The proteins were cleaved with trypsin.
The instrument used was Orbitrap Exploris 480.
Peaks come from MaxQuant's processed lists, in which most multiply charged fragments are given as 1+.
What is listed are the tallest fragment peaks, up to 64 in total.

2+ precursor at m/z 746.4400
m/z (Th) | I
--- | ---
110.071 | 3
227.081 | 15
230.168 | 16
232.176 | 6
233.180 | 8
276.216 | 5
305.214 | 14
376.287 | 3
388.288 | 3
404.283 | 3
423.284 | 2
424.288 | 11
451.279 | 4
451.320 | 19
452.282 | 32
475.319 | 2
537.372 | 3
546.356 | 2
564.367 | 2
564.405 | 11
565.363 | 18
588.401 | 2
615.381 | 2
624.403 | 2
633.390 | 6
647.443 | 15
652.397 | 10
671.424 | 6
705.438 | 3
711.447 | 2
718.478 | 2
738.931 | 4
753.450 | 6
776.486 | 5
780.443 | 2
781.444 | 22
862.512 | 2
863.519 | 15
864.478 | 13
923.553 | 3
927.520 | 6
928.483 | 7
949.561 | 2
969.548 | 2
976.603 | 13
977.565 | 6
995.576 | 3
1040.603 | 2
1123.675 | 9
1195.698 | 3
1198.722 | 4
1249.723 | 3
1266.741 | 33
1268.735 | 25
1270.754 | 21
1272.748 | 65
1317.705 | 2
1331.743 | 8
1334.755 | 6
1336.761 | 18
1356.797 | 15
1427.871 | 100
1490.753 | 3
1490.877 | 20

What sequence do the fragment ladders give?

Taking the precursor at m/z 746.4400 with its charge of 2+, we get a neutral mass of 1490.865 Da.

y-ion ladder, read starting at the C-terminus, from H2O plus a proton (19.018):
y1 451.320: +432.302 = K(+304.21)
y2 564.405: +113.085 = L/I
y3 711.447: +147.042 = M(+15.99)
y5 927.520: +216.073 = a gap consistent with D + T, or E + S
y6 1040.603: +113.083 = L/I
From the final y ion to the whole peptide (MH+): 451.27 = F with the terminal +304.21

Take a proton (1.007) as the start and read the b series from the N-terminus:
b1 452.282: +451.275 = F with the terminal +304.21
b2 565.363: +113.081 = L/I
b3 652.397: +87.034 = S
b4 781.444: +129.047 = E
b5 928.483: +147.039 = M(+15.99)
MH+ - H2O - last b ion: 545.38 = a gap consistent with K(+304.21) + L/I

This spectrum was matched to [TMTpro]-FLSEM[Oxidation]LK[TMTpro], which has a computed mass of 1490.866 Da. The mass differences alone cannot distinguish L from I.

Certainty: 0.99
Ion assignments: [(451.320, "y1"), (564.405, "y2"), (711.447, "y3"), (927.520, "y5"), (1040.603, "y6"), (452.282, "b1"), (565.363, "b2"), (652.397, "b3"), (781.444, "b4"), (928.483, "b5"), (647.443, "y3-CH4SO"), (776.486, "y4-CH4SO"), (863.519, "y5-CH4SO"), (976.603, "y6-CH4SO"), (864.478, "b5-CH4SO"), (977.565, "b6-CH4SO"), (424.288, "a1"), (537.372, "a2"), (624.403, "a3"), (753.450, "a4"), (305.214, "intact tag")]